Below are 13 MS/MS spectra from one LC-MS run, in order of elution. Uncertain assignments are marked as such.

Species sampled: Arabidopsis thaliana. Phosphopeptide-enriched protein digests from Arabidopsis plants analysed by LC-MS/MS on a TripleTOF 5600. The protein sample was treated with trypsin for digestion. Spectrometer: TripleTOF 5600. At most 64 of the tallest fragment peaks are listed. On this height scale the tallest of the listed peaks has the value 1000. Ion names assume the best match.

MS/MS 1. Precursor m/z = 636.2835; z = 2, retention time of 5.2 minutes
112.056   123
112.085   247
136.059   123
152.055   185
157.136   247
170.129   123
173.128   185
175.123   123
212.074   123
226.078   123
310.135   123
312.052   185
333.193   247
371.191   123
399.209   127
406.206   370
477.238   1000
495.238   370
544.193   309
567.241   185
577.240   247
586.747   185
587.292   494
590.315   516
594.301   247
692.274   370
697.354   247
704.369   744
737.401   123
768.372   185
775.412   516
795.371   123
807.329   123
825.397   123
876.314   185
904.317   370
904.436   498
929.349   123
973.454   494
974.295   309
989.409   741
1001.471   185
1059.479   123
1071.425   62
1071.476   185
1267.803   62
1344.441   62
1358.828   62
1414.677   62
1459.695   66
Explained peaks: y4 = 406.206, y5 = 477.238, y6 = 590.315, y7 = 704.369, y8 = 775.412, y9 = 904.436, y10-H3PO4 = 973.454, b7-H3PO4 = 697.354, b9-H3PO4 = 825.397, a2 = 173.128, precursor-H3PO4++ = 587.292, immonium R-NH3 = 112.085
Peptide: SIS[Phospho]EANIAGSSR
Match probability: 0.75
Next best: S[Phospho]ISEANIAGSSR, probability 0.25
The doubt is over which residue is modified.

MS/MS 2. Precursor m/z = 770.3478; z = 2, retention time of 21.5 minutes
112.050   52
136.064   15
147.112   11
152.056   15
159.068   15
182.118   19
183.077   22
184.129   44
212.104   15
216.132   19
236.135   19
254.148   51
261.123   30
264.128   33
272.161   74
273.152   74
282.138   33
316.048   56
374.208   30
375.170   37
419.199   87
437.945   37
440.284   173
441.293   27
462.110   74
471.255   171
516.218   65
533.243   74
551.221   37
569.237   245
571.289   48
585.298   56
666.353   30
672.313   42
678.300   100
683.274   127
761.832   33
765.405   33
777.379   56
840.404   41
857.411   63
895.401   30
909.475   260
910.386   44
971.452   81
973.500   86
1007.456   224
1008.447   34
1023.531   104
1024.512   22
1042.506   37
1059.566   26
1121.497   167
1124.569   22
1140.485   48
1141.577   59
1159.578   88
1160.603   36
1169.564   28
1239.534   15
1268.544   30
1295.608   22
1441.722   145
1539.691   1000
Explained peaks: y1 = 147.112, y5 = 569.237, y6 = 683.274, y8 = 910.386, y9 = 1007.456, y10 = 1121.497, y11 = 1268.544, b3 = 272.161, b4 = 419.199, b5 = 533.243, b8 = 857.411, b9 = 971.452, b11 = 1169.564, y2-H3PO4 = 216.132, y3-H3PO4 = 273.152, y4-H3PO4 = 374.208, y5-H3PO4 = 471.255, y5-H2O = 551.221, y6-H3PO4 = 585.298, y9-H3PO4 = 909.475, y10-H3PO4 = 1023.531, b3-H2O = 254.148, b5-NH3 = 516.218, b8-NH3 = 840.404, b13-H3PO4 = 1295.608, precursor-NH3++ = 761.832, precursor = 1539.691, int(NP) = 212.104, int(LM[Oxidation]N) = 375.170
Peptide: SALM[Oxidation]NPNLNPTGS[Phospho]K
Match probability: 0.98
Next best: nothing close

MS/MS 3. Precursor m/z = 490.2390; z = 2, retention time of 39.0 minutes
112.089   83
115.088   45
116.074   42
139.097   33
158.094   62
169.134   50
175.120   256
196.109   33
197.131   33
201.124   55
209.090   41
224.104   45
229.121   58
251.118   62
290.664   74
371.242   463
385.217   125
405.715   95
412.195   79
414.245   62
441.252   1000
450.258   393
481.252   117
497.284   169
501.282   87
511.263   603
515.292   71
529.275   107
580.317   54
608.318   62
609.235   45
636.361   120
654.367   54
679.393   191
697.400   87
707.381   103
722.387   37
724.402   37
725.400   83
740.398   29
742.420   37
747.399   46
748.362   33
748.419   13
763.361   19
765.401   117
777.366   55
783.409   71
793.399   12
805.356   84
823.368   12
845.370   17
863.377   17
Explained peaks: y1 = 175.120, y3 = 371.242, b2 = 229.121, b3 = 385.217, b5 = 609.235, b7 = 805.356, y1-NH3 = 158.094, y5-H3PO4 = 497.284, y7-NH3 = 863.377, b5-H3PO4 = 511.263, b6-H3PO4 = 608.318, b7-H3PO4 = 707.381, a2 = 201.124, a7 = 777.366, precursor-H3PO4++ = 441.252
Peptide: VERGS[Phospho]PVR
Match probability: 0.70
Next best: other, probability 0.30

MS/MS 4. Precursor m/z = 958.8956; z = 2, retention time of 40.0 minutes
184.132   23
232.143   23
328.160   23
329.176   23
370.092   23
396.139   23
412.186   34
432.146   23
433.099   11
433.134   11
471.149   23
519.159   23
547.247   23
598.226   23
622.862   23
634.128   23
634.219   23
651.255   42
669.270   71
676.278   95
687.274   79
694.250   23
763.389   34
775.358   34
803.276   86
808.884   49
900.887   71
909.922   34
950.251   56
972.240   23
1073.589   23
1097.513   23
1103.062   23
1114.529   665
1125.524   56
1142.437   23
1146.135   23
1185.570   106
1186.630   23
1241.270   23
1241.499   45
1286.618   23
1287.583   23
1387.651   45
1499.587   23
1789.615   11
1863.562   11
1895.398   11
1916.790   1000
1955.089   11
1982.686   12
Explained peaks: y4 = 547.247, y5 = 676.278, y6 = 775.358, y9 = 1114.529, y10 = 1185.570, y11 = 1286.618, y12 = 1387.651, b3 = 370.092, b7 = 803.276, b10 = 1142.437, b11 = 1241.499, b13 = 1499.587, y9-NH3 = 1097.513, b4-H3PO4 = 432.146, precursor-H3PO4++ = 909.922, precursor = 1916.790
Peptide: T[Phospho]TSC[Carbamidomethyl]TTAPELVEENER
Match probability: 0.40
Next best: TT[Phospho]SC[Carbamidomethyl]TTAPELVEENER, probability 0.30; TTS[Phospho]C[Carbamidomethyl]TTAPELVEENER, probability 0.25
The doubt is over which residue is modified.

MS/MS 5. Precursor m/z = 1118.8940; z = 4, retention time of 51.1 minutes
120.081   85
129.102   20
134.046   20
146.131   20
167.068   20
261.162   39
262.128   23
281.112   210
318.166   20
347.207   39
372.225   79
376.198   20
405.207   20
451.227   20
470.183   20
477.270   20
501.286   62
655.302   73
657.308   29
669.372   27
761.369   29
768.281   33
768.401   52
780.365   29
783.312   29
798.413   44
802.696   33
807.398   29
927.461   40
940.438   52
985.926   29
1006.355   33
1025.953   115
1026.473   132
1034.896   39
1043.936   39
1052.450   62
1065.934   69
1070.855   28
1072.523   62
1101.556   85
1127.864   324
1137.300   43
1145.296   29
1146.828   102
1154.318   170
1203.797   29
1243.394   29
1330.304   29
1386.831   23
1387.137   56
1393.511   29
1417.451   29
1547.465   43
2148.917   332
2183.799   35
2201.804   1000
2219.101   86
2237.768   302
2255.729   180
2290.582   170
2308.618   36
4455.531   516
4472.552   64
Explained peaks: -
Peptide: unknown

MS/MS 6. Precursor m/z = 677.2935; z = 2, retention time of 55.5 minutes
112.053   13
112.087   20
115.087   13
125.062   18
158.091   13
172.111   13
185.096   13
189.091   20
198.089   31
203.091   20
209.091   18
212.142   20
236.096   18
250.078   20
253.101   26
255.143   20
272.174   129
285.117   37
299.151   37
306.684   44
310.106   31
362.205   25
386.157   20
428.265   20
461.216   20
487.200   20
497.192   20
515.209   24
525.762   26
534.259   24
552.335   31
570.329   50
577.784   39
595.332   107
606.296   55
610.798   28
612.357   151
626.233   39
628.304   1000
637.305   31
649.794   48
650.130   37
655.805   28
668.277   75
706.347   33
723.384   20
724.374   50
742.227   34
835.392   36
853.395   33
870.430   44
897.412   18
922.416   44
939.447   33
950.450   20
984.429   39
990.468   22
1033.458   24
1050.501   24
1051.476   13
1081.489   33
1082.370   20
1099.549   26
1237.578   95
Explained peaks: y2 = 272.174, y3 = 428.265, y5 = 612.357, y5++ = 306.684, y7 = 870.430, b2 = 189.091, b6 = 742.227, y1-NH3 = 158.091, y2-NH3 = 255.143, y5-NH3 = 595.332, y6-H2O = 723.384, y6-NH3 = 724.374, y6-H2O++ = 362.205, y8-H3PO4 = 939.447, y9-H3PO4++ = 534.259, y10-H3PO4++ = 577.784, b5-H3PO4 = 515.209, b9-H3PO4 = 984.429, b10-H3PO4 = 1081.489, precursor-H3PO4++ = 628.304, precursor-H2O++ = 668.277, immonium R-NH3 = 112.087
Peptide: TSQS[Phospho]EEPSRPR
Match probability: 0.95
Next best: nothing close

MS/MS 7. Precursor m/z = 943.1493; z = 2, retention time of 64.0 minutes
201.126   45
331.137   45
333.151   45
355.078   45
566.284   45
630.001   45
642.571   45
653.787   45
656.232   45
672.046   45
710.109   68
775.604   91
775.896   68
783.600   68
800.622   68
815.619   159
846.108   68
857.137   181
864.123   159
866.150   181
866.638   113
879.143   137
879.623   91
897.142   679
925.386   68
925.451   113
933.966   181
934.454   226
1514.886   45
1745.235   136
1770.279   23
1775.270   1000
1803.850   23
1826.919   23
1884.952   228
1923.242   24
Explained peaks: -
Peptide: unidentified

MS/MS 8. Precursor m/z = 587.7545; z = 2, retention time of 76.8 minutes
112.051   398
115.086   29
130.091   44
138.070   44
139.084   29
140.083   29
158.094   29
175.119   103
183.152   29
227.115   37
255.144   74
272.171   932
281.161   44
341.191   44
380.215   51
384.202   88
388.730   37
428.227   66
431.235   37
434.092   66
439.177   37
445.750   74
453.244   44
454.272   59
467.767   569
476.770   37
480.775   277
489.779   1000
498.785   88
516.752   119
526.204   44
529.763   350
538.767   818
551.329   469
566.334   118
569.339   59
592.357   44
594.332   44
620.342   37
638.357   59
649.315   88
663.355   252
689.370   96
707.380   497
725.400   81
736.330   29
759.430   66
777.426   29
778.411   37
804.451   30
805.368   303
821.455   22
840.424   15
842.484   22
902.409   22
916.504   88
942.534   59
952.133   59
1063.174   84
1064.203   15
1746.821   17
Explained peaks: y1 = 175.119, y2 = 272.171, y3 = 439.177, y5 = 649.315, b4 = 526.204, b6 = 736.330, y1-NH3 = 158.094, y2-NH3 = 255.144, y3-H3PO4 = 341.191, y4-H3PO4 = 454.272, y5-H3PO4 = 551.329, b4-H3PO4 = 428.227, b6-H3PO4 = 638.357, b7-H3PO4 = 805.368, b8-H3PO4 = 902.409, precursor-H3PO4++ = 538.767
Peptide: T[Phospho]TSRPIS[Phospho]PR
Match probability: 0.65
Next best: TTS[Phospho]RPIS[Phospho]PR, probability 0.20; TT[Phospho]SRPIS[Phospho]PR, probability 0.15
The doubt is over which residue is modified.

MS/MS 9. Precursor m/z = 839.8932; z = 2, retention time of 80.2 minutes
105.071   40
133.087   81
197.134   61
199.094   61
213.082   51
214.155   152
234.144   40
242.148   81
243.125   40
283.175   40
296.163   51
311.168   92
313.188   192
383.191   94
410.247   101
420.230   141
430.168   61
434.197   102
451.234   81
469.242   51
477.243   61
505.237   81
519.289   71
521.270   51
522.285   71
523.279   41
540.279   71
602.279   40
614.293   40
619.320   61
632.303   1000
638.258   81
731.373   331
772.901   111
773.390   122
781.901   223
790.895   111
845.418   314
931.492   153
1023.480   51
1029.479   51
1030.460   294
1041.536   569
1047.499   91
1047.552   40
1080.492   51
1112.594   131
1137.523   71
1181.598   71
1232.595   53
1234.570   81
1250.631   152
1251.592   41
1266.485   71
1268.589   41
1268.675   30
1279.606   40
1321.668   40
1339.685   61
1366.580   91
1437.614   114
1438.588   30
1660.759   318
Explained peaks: y2 = 234.144, y3 = 420.230, y5 = 632.303, y6 = 731.373, y7 = 845.418, y9 = 1041.536, y9++ = 521.270, y10 = 1112.594, y12 = 1366.580, y13 = 1437.614, b2 = 242.148, b3 = 313.188, b6 = 638.258, b10 = 1047.499, y5-H2O = 614.293, y11-H3PO4 = 1181.598, y13-H3PO4 = 1339.685, b3-NH3 = 296.163, b4-NH3 = 383.191, b5-H3PO4 = 469.242, b6-H3PO4 = 540.279, b10-H2O = 1029.479, b10-NH3 = 1030.460, a2 = 214.155, precursor-H3PO4++ = 790.895
Peptide: QLASS[Phospho]APVNVPDWSK
Match probability: 0.95
Next best: nothing close

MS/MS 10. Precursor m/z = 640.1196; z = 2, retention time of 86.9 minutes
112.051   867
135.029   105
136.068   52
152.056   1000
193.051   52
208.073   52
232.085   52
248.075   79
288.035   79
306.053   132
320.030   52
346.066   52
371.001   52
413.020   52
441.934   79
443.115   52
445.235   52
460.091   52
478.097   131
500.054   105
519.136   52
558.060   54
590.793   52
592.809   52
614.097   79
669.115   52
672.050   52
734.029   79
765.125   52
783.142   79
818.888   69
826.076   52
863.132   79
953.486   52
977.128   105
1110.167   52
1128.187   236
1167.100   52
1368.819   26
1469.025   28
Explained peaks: -
Peptide: not identified

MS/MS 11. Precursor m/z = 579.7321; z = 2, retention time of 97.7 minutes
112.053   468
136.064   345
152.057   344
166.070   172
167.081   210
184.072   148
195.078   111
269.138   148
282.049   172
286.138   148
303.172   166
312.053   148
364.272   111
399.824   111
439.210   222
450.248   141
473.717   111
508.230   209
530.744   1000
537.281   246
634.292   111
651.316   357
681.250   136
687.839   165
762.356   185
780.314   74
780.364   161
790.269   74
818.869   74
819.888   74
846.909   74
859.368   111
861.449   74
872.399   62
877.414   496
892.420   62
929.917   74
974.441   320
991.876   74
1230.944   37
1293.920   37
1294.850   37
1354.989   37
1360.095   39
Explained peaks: y2 = 303.172, y3 = 450.248, y4 = 537.281, y4++ = 269.138, y5 = 651.316, y6 = 780.364, y7 = 877.414, y7++ = 439.210, b2 = 282.049, y5-NH3 = 634.292, y6-H2O = 762.356, y8-H3PO4++ = 473.717, b2-H3PO4 = 184.072, precursor-H3PO4++ = 530.744
Peptide: NS[Phospho]PENSFQR
Match probability: 0.99
Next best: nothing close

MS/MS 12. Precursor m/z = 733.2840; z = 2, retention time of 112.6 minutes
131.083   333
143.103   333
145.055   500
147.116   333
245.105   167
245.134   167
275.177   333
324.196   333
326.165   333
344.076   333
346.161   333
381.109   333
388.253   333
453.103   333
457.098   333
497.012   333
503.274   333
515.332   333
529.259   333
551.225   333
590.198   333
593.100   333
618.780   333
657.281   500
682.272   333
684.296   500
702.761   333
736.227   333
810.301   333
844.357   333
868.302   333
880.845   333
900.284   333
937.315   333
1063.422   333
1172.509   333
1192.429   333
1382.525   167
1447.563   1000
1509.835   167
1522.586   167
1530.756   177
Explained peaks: -
Peptide: unassigned

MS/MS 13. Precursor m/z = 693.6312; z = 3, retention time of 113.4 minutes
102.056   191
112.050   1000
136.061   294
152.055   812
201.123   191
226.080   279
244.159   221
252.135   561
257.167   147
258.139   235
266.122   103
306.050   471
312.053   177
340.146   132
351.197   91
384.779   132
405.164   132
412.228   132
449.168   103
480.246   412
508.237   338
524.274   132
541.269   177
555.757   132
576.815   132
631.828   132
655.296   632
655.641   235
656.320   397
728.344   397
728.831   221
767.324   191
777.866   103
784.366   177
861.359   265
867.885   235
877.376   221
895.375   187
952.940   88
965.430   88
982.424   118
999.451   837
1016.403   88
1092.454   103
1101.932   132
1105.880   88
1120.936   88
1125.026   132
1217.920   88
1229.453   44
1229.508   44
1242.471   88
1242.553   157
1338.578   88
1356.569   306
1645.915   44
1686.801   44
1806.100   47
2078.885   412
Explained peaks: y3 = 412.228, y4 = 541.269, y6 = 784.366, y8 = 999.451, y10 = 1242.553, y11 = 1356.569, y13++ = 777.866, y14++ = 861.359, y6-NH3 = 767.324, y7-NH3 = 895.375, y8-NH3 = 982.424, y11-H2O = 1338.578, b3-H2O = 340.146, a1 = 102.056, a2 = 201.123
Peptide: EVES[Phospho]VVNDQSQQDEHQK
Match probability: 0.95
Next best: nothing close